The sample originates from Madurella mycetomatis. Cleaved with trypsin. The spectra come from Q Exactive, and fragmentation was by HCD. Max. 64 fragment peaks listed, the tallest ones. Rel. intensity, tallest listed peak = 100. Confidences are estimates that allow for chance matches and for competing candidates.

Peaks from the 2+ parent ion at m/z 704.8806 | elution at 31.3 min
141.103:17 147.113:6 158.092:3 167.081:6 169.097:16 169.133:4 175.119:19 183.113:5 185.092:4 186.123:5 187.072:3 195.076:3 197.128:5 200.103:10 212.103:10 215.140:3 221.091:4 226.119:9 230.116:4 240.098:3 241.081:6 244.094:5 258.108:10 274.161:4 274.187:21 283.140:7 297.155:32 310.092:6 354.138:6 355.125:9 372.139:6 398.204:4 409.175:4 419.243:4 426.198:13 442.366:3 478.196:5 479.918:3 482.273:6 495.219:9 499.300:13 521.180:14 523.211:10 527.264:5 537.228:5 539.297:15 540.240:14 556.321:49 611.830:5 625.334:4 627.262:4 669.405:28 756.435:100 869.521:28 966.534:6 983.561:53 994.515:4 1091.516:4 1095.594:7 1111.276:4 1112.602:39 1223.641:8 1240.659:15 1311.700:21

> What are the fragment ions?
175.119 → y1
274.187 → y2
499.300 → y4
556.321 → y5
669.405 → y6
756.435 → y7
869.521 → y8
983.561 → y9
1112.602 → y10
1240.659 → y11
1311.700 → y12
169.097 → b2
297.155 → b3
426.198 → b4
540.240 → b5
158.092 → y1-NH3
482.273 → y4-NH3
539.297 → y5-NH3
966.534 → y9-NH3
1223.641 → y11-NH3
611.830 → y11-H2O²⁺
409.175 → b4-NH3
523.211 → b5-NH3
141.103 → a2
398.204 → a4
200.103 → int AQ
226.119 → int PQ
230.116 → int QE-CO
240.098 → int QE-H2O
244.094 → int EN
258.108 → int QE
283.140 → int GPQ

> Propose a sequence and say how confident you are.
PAQENISLGPQVR
Reliability: 99%
Competing matches: -

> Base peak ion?
For m/z 756.435, the assignment is y7: the last 7 residues (SLGPQVR), charge 1+.